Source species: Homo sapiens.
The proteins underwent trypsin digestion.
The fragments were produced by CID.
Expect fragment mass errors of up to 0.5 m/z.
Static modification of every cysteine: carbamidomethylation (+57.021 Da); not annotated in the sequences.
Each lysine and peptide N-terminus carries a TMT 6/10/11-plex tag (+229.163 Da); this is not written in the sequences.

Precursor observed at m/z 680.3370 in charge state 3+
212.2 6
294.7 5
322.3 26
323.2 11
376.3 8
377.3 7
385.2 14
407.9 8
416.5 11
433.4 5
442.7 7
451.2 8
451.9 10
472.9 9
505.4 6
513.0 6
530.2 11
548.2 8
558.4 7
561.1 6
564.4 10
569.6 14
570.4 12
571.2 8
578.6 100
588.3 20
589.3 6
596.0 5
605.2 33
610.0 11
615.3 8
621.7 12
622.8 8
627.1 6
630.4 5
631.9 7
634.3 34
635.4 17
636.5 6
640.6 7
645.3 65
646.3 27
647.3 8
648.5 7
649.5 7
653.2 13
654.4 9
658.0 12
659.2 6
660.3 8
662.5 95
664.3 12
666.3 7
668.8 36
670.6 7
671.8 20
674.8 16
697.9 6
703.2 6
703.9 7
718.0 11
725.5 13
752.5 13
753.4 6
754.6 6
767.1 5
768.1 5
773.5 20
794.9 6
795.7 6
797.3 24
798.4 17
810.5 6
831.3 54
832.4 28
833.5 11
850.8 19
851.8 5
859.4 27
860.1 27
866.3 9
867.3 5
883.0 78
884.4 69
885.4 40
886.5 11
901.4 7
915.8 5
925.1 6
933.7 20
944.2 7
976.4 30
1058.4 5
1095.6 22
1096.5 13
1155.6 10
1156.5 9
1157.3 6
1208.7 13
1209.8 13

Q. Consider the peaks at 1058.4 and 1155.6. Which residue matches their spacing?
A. The interval measures 97.2 and matches proline (P), residue mass 97.1.

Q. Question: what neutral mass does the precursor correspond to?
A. 2037.989 Da [(m/z − 1.00728) × 3].

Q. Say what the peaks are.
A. {"y9++": 578.6, "b5": 884.4, "y5": 645.3, "y6": 831.3, "b5 iso1": 885.4, "b3": 634.3, "b8++": 605.2, "y6 iso1": 832.4, "b12++": 859.4, "y5 iso1": 646.3, "y2": 322.3, "b4": 797.3, "b7": 1095.6, "y4": 588.3, "b3 iso1": 635.4, "b7 iso1": 1096.5, "b8": 1208.7, "y10++": 621.7, "y8++": 530.2, "y9": 1155.6, "b5-H2O": 866.3, "y9 iso1": 1156.5, "y7++": 472.9, "b7++": 548.2, "y3": 451.2, "b2": 505.4, "b11++": 794.9, "y11++": 703.2, "b9++": 697.9, "y4 iso1": 589.3, "y8": 1058.4, "y12++": 768.1, "y4++": 294.7}

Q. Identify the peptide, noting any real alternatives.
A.
#1 FQEYSPNLWGHEFR: secure

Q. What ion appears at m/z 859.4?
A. The peak at m/z 859.4 is assigned to b12++, which represents the first 12 residues (FQEYSPNLWGHE), charge 2+.

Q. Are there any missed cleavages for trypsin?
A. None present.